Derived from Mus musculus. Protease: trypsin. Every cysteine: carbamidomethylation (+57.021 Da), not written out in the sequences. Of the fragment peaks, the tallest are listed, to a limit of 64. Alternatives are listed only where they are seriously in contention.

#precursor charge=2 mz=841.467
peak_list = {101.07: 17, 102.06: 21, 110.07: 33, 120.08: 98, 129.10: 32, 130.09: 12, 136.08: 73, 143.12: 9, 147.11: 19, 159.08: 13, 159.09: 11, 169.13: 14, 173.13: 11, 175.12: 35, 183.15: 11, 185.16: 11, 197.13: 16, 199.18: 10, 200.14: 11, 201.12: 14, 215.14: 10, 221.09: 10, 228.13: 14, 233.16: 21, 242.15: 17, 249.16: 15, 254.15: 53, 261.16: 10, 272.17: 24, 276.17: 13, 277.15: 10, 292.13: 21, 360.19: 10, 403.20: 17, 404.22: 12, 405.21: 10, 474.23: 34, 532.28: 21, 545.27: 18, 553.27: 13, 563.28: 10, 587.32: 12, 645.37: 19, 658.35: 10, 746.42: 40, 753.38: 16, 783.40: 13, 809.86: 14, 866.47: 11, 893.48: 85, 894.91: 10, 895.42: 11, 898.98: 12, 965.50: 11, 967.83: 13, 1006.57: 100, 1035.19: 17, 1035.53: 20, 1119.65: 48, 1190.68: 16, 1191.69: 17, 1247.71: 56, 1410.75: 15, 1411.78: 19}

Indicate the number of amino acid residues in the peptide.
15 residues.

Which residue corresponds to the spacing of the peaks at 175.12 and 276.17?
The interval measures 101.05 and matches threonine (T), residue mass 101.05.

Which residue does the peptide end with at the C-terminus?
R (arginine).

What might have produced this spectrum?
1) ASLYGAILFTLQQTR - secure

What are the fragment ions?
imm. Q (101.07) | imm. F (120.08) | imm. Y (136.08) | b2 (159.08) | SL-28 internal (173.13) | y1 (175.12) | TL-18 internal (197.13) | SL internal (201.12) | TL internal (215.14) | YG internal (221.09) | LF-28 internal (233.16) | LQ internal (242.15) | LY-28 internal (249.16) | b3-18 (254.15) | LF internal (261.16) | y2 (276.17) | LY internal (277.15) | YGA internal (292.13) | y3 (404.22) | LYGA internal (405.21) | b5-18 (474.23) | y4 (532.28) | b6-18 (545.27) | b6 (563.28) | y5 (645.37) | b7-18 (658.35) | y6 (746.42) | y7 (893.48) | y8 (1006.57) | y9 (1119.65) | y10 (1190.68) | y10 M+1 (1191.69) | y11 (1247.71) | y12 (1410.75)

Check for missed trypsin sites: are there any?
No site was missed.

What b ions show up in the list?
b2 and b6.

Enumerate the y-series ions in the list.
y1, y2, y3, y4, y5, y6, y7, y8, y9, y10, y11 and y12.

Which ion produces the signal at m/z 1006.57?
m/z 1006.57 represents y8, namely the last 8 residues (LFTLQQTR), charge 1+.